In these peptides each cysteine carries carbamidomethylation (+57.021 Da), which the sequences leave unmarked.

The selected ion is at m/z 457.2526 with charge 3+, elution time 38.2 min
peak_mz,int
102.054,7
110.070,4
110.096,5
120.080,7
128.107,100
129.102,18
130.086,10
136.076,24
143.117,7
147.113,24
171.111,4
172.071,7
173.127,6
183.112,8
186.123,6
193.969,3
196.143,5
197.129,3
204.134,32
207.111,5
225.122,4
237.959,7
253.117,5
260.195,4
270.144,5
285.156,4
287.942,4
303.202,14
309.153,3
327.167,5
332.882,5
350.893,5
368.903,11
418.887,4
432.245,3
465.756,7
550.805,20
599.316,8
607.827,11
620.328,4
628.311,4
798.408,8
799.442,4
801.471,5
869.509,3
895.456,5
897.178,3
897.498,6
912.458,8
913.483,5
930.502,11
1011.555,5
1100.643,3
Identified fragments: y1 +K at 147.113, y2 +G at 204.134, y3 +V at 303.202, y4 +E at 432.245, y8 at 930.502, y8²⁺ at 465.756, y10²⁺ +GL at 550.805, y11²⁺ +N at 607.827, b2 +[Acetyl]-LN at 270.144, b3 +G at 327.167, y1-H2O at 129.102, y1-NH3 at 130.086, y2-H2O at 186.123, y8-NH3 at 913.483, y11-NH3²⁺ at 599.316, b2-NH3 at 253.117, b3-H2O at 309.153, a1 at 128.107, GL-CO internal at 143.117, GL internal at 171.111, NG internal at 172.071, NGL internal at 285.156, imm E at 102.054
Candidate peptides:
  [Acetyl]-LNGLENRVEVGK | confident
Modified residues: acetylation on the N-terminus
Formula: C58H100N18O20
Theoretical neutral mass: 1368.7361 Da
Precursor mass error: -0.1 ppm
Intensity explained: 65%
From protein: Filamin-B (FLNB, O75369)
Protein positions: 949-960
Neutral mass: 1368.736 Da

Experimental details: In terms of species, the sample is from Homo sapiens. Proteins were digested with trypsin. Fragmentation mode: HCD.